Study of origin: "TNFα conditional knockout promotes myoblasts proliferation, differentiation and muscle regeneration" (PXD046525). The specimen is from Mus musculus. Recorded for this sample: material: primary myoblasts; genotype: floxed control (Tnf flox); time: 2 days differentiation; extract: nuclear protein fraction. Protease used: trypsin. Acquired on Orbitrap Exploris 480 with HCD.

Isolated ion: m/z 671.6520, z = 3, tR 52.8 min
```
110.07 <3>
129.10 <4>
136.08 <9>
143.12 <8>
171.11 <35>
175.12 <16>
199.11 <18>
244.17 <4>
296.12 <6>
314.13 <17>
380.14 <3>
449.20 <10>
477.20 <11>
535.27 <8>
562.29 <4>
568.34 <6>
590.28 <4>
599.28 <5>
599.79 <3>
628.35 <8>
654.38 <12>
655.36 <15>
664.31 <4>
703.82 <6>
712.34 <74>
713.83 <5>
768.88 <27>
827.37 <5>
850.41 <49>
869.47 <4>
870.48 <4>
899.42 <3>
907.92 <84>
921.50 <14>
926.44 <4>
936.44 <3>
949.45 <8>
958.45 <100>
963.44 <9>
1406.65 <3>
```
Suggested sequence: PTDYLPERDVYESLC(+57.02)R - confident
Modifications: carbamidomethylation on C15; Precursor error: +1.6 ppm; Matched intensity: 83%; Protein match: Prolyl 4-hydroxylase subunit alpha-2 (P4ha2, Q60716); Species: Mus musculus
Peak identities:
175.12 y1
535.27 y4
664.31 y5
827.37 y6
926.44 y7
599.28 y9^2
712.34 y11^2
768.88 y12^2
850.41 y13^2
907.92 y14^2
958.45 y15^2
199.11 b2
314.13 b3
477.20 b4
590.28 b5
1406.65 y11-NH3
703.82 y11-NH3^2
949.45 y15-H2O^2
296.12 b3-H2O
171.11 a2
449.20 a4
562.29 a5
380.14 internal TDY
136.08 imm(Y)